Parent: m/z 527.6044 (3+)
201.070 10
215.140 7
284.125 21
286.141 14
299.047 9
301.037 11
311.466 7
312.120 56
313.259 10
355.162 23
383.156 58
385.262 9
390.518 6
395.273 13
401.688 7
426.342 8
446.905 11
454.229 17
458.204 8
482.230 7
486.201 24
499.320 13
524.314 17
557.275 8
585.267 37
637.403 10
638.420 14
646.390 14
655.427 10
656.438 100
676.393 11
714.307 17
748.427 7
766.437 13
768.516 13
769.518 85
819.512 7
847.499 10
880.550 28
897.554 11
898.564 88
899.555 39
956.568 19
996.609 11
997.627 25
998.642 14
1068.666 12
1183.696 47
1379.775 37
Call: MS[Phospho]VDAVEIETLR[Label:13C(6)]K[Label:2H(4)]
Confidence: 99%
Precursor error: -0.8 ppm
Explained intensity: 54%
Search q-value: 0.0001
Observed mass: 1579.791 Da
Order taken from the database: M1-S2, E9-T10, R12-K13
Explained peaks:
| m/z | ion |
|---|---|
| 201.070 | b2-98 |
| 215.140 | internal-TL |
| 286.141 | internal-VDA |
| 299.047 | b2 |
| 313.259 | y2 |
| 385.262 | y6^2 |
| 426.342 | y3 |
| 486.201 | b5-98 |
| 499.320 | y8^2 |
| 585.267 | b6-98 |
| 638.420 | y5-18 |
| 656.438 | y5 |
| 676.393 | y12-98^2 |
| 714.307 | b7-98 |
| 769.518 | y6 |
| 880.550 | y7-18 |
| 898.564 | y7 |
| 997.627 | y8 |
| 1068.666 | y9 |
| 1183.696 | y10 |

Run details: Derived from Homo sapiens. Peptides were produced with trypsin as the protease. Which instrument? Q Exactive HF-X. Where isotope peaks gave a fragment's charge, it was converted to its singly charged m/z.